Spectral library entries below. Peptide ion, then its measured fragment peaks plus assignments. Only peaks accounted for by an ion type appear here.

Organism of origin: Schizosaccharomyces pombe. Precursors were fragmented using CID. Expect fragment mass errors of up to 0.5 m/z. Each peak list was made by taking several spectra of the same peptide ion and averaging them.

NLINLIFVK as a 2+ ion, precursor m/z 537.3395
846.50, 999 (y7); 733.50, 595 (y6)
341.30, 210 (b3); 200.20, 182 (a2)
393.40, 177 (y3); 228.10, 156 (b2)
847.60, 118 (y7 13C); 506.40, 113 (y4)
681.50, 98 (b6); 734.50, 76 (y6 13C)
664.40, 65 (b6-NH3); 619.50, 58 (y5)
927.60, 56 (b8); 910.60, 52 (b8-NH3)
568.40, 45 (b5); 551.30, 39 (b5-NH3)
480.40, 35 (y8 2+); 507.20, 30 (y4 13C)
811.50, 27 (b7-NH3); 620.60, 22 (y5 13C)
424.00, 21 (y7 2+); 394.40, 12 (y3 13C)
Reliability: very high, 99%

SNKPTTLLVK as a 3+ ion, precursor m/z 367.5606
359.30, 999 (y3); 450.40, 717 (y8 2+)
472.40, 513 (y4); 361.70, 396 (prec-H2O 3+)
507.50, 225 (y9 2+); 341.30, 220 (y3-H2O)
236.80, 203 (y4 2+); 246.20, 196 (y2)
360.30, 178 (y3 13C); 629.30, 175 (b6)
573.40, 145 (y5); 428.50, 118 (b8 2+)
202.10, 118 (b2); 315.30, 118 (b6 2+)
419.30, 109 (b8-H2O 2+); 287.30, 103 (y5 2+)
129.10, 98 (y1-H2O); 611.30, 96 (b6-H2O)
473.40, 92 (y4 13C)
Reliability: very high, 99%